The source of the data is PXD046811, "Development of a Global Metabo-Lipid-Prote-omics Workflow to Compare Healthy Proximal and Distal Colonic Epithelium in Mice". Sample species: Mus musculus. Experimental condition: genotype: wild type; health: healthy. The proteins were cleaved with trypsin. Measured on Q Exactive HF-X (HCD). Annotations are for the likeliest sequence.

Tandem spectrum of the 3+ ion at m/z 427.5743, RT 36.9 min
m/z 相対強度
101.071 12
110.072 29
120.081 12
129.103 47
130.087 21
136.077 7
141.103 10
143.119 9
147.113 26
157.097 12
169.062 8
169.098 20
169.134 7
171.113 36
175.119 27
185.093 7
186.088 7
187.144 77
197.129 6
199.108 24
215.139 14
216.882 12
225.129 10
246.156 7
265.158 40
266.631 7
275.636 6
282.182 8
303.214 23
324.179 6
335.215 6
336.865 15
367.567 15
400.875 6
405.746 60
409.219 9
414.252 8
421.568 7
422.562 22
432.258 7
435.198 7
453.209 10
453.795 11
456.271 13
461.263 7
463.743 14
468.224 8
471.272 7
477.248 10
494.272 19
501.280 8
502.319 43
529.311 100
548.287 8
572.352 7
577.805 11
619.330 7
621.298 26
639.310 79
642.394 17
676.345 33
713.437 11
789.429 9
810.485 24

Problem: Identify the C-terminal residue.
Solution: Arginine, written R.

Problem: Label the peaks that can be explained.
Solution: {"y4": 529.311, "b7": 639.310, "y7^2": 405.746, "y4^2": 265.158, "internal PT-28": 171.113, "y1": 175.119, "b7-18": 621.298, "y7": 810.485, "internal PT": 199.108, "y2": 303.214, "internal PA": 169.098, "y5": 642.394, "y9^3": 336.865, "y8^2": 456.271, "a1": 101.071, "internal SP-28": 157.097, "y6": 713.437, "b5-18": 453.209, "internal PA-28": 141.103, "internal PAL": 282.182, "b2-17": 169.062, "p-18^3": 421.568, "b2": 186.088, "internal SP": 185.093, "y3": 432.258}

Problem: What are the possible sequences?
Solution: {"QGSPTPALPEKR": "90%"}
Probable second peptide in the scan: KEVHLGAC(cam)GALK (3+, m/z 428.24): y1 147.113, b4 494.272, y5 548.287, y7 676.345, y8 789.429